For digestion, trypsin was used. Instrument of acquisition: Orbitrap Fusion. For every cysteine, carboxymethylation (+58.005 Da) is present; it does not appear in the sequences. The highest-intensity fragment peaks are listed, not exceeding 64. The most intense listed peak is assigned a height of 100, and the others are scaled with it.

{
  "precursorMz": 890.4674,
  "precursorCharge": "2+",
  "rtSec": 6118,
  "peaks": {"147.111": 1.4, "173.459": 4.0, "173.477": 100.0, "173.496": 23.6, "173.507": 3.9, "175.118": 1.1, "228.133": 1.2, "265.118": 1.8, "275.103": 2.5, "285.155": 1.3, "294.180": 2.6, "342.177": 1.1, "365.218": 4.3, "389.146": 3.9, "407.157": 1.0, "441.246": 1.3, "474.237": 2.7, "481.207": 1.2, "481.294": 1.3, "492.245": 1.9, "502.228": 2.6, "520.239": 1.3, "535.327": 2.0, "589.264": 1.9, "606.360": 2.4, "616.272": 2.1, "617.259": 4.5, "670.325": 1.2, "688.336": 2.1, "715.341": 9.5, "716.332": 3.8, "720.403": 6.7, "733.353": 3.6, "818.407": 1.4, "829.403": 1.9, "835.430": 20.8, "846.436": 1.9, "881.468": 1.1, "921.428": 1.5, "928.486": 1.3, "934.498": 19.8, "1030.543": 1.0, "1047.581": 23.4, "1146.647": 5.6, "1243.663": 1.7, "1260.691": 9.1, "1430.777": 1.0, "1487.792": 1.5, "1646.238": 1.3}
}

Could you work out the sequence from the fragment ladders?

The precursor appears at m/z 890.4674 with charge 2+; its neutral mass is 1778.920 Da.

y ions read from the C-terminal end; the starting point is water plus a proton (19.018):
y1 147.111: +128.093 = K
y2 294.180: +147.069 = F
y3 365.218: +71.038 = A
y5 535.327: +170.109 = a mass that would fit A + V, or G + L/I
y6 606.360: +71.033 = A
y7 720.403: +114.043 = N
y8 835.430: +115.027 = a mass that would fit D
y9 934.498: +99.068 = V
y10 1047.581: +113.083 = L/I
y11 1146.647: +99.066 = V
y12 1260.691: +114.044 = N
Intact peptide (MH+) less the final y ion: 519.24 = a stretch of undetermined residues

b ions in order from the N-terminus, measured from a proton (1.007):
b? 407.157: +406.150 = a stretch of undetermined residues
b? 520.239: +113.082 = L/I
b? 733.353: +213.114 = a mass that would fit G + R, or N + V
b? 846.436: +113.083 = L/I

Together the steps give [406.150]LNVLV[115.027]NA[170.109]AFK, with each open stretch written as its mass. L = Leu or Ile.

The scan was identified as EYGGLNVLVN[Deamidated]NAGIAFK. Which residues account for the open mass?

406.150 = EYGG (calculated 406.149)
115.027 = N[Deamidated] (calculated 115.027)
170.109 = GI (calculated 170.106)
Calculated mass 1778.920 Da; observed 1778.920 Da.

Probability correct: 95%
Interpreted peaks: 147.11 is y1 | 228.13 is LN internal | 265.12 is a2 | 275.10 is b2-H2O | 285.16 is GLN internal | 294.18 is y2 | 342.18 is GGLN internal | 365.22 is y3 | 389.15 is b4-H2O | 407.16 is b4 | 492.25 is a5 | 502.23 is b5-H2O | 520.24 is b5 | 535.33 is y5 | 606.36 is y6 | 616.27 is b6-H2O | 617.26 is b6-NH3 | 715.34 is b7-H2O | 720.40 is y7 | 733.35 is b7 | 818.41 is y8-NH3 | 829.40 is b8-NH3 | 835.43 is y8 | 846.44 is b8 | 881.47 is precursor-H2O++ | 934.50 is y9 | 1047.58 is y10 | 1146.65 is y11 | 1243.66 is y12-NH3 | 1260.69 is y12